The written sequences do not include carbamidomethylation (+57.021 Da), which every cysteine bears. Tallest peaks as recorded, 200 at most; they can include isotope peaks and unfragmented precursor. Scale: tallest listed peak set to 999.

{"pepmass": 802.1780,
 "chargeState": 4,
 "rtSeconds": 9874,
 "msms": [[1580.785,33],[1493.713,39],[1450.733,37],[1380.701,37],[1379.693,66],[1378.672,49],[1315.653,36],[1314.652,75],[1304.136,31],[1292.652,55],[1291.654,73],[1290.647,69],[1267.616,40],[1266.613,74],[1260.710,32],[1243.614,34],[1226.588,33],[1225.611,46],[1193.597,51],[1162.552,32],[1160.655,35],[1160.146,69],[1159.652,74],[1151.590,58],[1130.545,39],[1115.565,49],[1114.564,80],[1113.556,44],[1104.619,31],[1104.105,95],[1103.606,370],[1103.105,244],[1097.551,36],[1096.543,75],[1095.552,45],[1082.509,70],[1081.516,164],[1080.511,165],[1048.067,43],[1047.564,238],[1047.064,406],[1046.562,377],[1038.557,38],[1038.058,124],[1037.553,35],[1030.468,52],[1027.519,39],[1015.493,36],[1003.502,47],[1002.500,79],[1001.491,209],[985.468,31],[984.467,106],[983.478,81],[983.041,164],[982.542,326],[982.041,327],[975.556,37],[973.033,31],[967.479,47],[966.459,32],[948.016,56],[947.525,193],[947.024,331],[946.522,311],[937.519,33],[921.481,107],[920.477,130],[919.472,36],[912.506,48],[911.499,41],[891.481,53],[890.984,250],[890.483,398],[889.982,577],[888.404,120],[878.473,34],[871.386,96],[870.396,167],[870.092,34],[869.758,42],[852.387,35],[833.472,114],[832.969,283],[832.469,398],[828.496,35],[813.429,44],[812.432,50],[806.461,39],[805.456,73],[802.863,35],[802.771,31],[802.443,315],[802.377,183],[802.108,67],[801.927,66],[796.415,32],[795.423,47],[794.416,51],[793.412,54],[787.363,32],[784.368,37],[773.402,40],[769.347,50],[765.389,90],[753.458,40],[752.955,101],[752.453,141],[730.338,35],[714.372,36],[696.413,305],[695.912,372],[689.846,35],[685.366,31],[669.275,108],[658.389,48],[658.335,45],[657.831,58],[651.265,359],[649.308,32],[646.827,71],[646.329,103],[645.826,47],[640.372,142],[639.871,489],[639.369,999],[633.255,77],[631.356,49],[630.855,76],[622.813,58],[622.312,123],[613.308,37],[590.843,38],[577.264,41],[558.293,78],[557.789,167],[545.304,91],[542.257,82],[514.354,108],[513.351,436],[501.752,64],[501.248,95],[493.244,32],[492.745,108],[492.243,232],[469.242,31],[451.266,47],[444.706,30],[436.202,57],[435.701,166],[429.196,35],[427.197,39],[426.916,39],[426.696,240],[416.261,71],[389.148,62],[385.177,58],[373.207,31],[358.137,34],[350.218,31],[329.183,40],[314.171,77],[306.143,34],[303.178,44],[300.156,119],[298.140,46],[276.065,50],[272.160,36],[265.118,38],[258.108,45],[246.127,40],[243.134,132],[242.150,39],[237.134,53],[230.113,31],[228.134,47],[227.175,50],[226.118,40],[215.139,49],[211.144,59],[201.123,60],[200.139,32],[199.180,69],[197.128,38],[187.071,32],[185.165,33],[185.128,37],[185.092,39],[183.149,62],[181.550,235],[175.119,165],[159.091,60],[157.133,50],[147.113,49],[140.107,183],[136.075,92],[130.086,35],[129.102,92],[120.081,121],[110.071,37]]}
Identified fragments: y1 +R 175.119, y4 +KPL 513.351, y10²⁺ 590.843, y11²⁺ +P 639.369, y12²⁺ +L 695.912, y13²⁺ +I 752.453, y14²⁺ +C 832.469, y15²⁺ +D 889.982, y16²⁺ +L 946.522, y17²⁺ +A 982.041, y18²⁺ +E 1046.562, y19²⁺ +L 1103.105, y20²⁺ +L 1159.652, b2 +K[+56.0262]D 300.156, b5 +GNA 542.257, b8 +SGT 787.363, b9 +T 888.404, b9²⁺ 444.706, b10 +L 1001.491, b10²⁺ 501.248, b11 +L 1114.564, b11²⁺ 557.789, b12 +E 1243.614, b12²⁺ 622.312, b13 +A 1314.652, b13²⁺ 657.831, b14²⁺ +L 714.372, y11-NH3²⁺ 630.855, y16-H2O²⁺ 937.519, y17-H2O²⁺ 973.033, y18-H2O²⁺ 1037.553, y18-NH3²⁺ 1038.058, b6-H2O²⁺ 306.143, b8-H2O 769.347, b8-H2O²⁺ 385.177, b9-H2O 870.396, b9-NH3 871.386, b9-H2O²⁺ 435.701, b10-H2O 983.478, b10-NH3 984.467, b10-H2O²⁺ 492.243, b12-H2O 1225.611, b12-NH3 1226.588, b12-H2O²⁺ 613.308, b27-H2O²⁺ 1450.733, a1 157.133, a2 272.160, a3 329.183, int. LP-CO 183.149, int. AL 185.128, int. TL-H2O 197.128, int. LL-CO 199.180, int. LP 211.144, int. TL 215.139, int. LL 227.175, int. LE 243.134, int. DC 276.065, int. LEA 314.171, int. DGNA 358.137, int. GTTL 373.207, int. LDC 389.148, int. EALD 429.196, b9-H2O²⁺ 13C 436.202, b10-H2O²⁺ 13C 492.745, b10-H2O²⁺ 13C2 493.244, b10²⁺ 13C 501.752, y4 13C 514.354, b11²⁺ 13C 558.293, b12²⁺ 13C 622.813, y11-NH3²⁺ 13C 631.356, y11²⁺ 13C 639.871, y11²⁺ 13C2 640.372, b13²⁺ 13C 658.335, y12²⁺ 13C 696.413, y13²⁺ 13C 752.955, y13²⁺ 13C2 753.458, y14²⁺ 13C 832.969, y14²⁺ 13C2 833.472, y15²⁺ 13C 890.483, y15²⁺ 13C2 890.984, y15²⁺ 13C3 891.481, y16²⁺ 13C 947.024, y16²⁺ 13C2 947.525, y17²⁺ 13C 982.542, y17²⁺ 13C2 983.041, b10-NH3 13C 985.468, b10 13C 1002.500, b10 13C2 1003.502, y18-NH3²⁺ 13C 1038.557, y18²⁺ 13C 1047.064, y18²⁺ 13C2 1047.564, y18²⁺ 13C3 1048.067, y19²⁺ 13C 1103.606, y19²⁺ 13C2 1104.105, b11 13C 1115.565, y20²⁺ 13C 1160.146, y20²⁺ 13C2 1160.655, b13 13C 1315.653
Best hit: K[+56.0262]DGNASGTTLLEALDCILPPTRPTDKPLR
Confidence: 0.20
Close rivals: [+56.0262]-KDGNASGTTLLEALDCILPPTRPTDKPLR (confidence 0.10)
Observed mass: 3204.683 Da

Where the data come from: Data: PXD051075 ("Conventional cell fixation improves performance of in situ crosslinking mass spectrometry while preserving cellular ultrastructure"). The study's record names Escherichia coli and Homo sapiens. Recorded for this sample: strain: A549; material: cells; treatment: 4% formaldehyde fixation; dose: 1 mM labeling reagent; time: 30 min labeling; medium: Ham's F-12K with 10% FBS. Proteins were subjected to digestion with trypsin. MS2 spectra: HCD, acquired on Orbitrap Eclipse.